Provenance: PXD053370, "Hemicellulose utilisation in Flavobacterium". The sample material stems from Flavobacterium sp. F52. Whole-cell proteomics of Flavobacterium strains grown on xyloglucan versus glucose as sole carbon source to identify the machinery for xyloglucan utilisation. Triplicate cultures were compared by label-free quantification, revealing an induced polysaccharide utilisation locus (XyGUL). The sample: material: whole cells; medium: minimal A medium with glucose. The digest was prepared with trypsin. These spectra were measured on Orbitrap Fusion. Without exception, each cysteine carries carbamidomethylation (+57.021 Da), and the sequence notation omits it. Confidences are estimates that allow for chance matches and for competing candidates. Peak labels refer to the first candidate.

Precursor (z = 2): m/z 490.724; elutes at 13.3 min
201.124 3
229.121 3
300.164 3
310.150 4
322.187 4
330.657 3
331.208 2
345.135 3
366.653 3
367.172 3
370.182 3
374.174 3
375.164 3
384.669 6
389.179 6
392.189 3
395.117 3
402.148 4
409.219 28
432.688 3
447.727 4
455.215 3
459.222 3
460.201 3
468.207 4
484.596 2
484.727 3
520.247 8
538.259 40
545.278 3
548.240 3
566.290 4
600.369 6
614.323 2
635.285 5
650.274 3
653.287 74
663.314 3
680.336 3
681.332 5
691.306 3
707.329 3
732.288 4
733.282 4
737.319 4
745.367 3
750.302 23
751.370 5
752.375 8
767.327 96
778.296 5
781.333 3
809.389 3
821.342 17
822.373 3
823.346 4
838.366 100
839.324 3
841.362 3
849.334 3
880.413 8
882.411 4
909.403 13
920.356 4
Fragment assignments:
y(7): 838.366
y(6): 767.327
y(5): 653.287
y(4): 538.259
y(3): 409.219
y(6)-NH3: 750.302
y(7)-NH3: 821.342
y(8): 909.403
y(4)-H2O: 520.247
y(5)-H2O: 635.285
y(2): 322.187
b(4)-H2O: 310.150
y(6)-H2O^2+: 375.164
y(3)-NH3: 392.189
Best hit: AAANDESFR
Assignment confidence: 0.99
Other candidates: n/a
Elemental formula: C40H61N13O16
Calculated mass: 979.4359 Da
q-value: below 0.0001
Neutral mass: 979.433 Da
Stretches of unproven order: F8-R9